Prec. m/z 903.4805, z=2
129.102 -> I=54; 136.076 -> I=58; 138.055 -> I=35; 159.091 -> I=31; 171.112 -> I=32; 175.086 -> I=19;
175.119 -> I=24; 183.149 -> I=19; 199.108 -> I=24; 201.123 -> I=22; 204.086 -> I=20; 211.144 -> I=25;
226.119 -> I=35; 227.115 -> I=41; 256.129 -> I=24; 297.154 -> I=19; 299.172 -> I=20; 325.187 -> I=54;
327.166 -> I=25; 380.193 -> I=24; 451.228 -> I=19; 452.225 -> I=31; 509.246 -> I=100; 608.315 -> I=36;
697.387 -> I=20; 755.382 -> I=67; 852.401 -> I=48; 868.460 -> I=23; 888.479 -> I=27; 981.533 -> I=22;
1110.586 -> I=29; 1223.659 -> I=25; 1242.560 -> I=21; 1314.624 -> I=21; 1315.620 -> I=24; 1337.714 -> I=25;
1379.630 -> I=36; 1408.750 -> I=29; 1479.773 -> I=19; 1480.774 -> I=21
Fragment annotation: {"y2": 227.115, "y4": 452.225, "y5": 509.246, "y6": 608.315, "y7": 755.382, "y8": 868.460, "y9": 981.533, "y10": 1110.586, "y11": 1223.659, "y12": 1337.714, "y13": 1408.750, "y14": 1479.773, "b2": 199.108, "b3": 256.129, "b4": 327.166, "b5-H2O": 380.193, "b6-H2O": 451.228, "a2": 171.112, "a4": 299.172, "internal PQ": 226.119, "internal PGAA": 297.154, "y14 isotope": 1480.774}
Proposed peptide: TPGAAANLELIFVGPQHA, 99%
Formula: C82H128N22O24
Monoisotopic mass: 1804.9472 Da
Backbone bonds with an ion: 14 of 17
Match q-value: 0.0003
Protein: Alpha-1B-glycoprotein (A1BG, P04217)
Order taken from the database: T1-P2, P15-Q16, H17-A18

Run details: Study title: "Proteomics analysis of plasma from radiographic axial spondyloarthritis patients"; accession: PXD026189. The sample is from Homo sapiens. Sample conditions: material: depleted plasma; treatment: adalimumab; clinical group: axial spondyloarthritis, non-responder. Proteolysis: trypsin. These spectra were measured on Q Exactive HF.